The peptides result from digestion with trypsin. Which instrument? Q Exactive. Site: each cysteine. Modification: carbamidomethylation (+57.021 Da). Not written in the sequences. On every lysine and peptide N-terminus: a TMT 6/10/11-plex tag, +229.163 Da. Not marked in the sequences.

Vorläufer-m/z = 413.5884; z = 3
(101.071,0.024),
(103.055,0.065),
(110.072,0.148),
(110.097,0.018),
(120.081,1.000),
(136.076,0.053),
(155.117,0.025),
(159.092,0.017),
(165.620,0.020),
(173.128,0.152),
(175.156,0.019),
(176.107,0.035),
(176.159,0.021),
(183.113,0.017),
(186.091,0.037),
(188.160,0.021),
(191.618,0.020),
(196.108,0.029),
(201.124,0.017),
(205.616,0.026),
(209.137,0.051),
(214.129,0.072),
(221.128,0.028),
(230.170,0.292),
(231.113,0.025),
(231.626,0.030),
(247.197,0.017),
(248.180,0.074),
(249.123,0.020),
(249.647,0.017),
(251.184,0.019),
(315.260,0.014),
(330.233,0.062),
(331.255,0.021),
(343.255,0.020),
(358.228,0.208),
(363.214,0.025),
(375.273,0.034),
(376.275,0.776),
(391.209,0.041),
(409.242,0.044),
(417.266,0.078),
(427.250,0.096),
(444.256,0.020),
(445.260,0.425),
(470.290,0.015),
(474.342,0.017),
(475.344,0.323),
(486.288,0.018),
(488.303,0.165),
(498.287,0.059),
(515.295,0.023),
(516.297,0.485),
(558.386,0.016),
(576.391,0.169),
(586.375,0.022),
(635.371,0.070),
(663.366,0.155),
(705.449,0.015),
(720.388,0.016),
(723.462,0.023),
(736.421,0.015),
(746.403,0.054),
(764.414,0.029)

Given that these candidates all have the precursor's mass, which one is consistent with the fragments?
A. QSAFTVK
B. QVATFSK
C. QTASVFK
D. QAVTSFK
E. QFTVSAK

A, QSAFTVK.

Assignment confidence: 99%
Peak identities: imm Q 101.071 | imm F 120.081 | int(TV-CO) 173.128 | int(TV-H2O) 183.113 | int(TV) 201.124 | int(FT-CO) 221.128 | tag ion 230.170 | int(FT-H2O) 231.113 | int(FT) 249.123 | a_1 330.233 | b_1 358.228 | y_1 376.275 | a_2 417.266 | b_2-H2O 427.250 | b_2 445.260 | y_2 475.344 | a_3 488.303 | b_3-H2O 498.287 | b_3 516.297 | y_3-H2O 558.386 | y_3 576.391 | a_4 635.371 | b_4 663.366 | y_4-H2O 705.449 | y_4 723.462 | a_5 736.421 | b_5-H2O 746.403 | b_5 764.414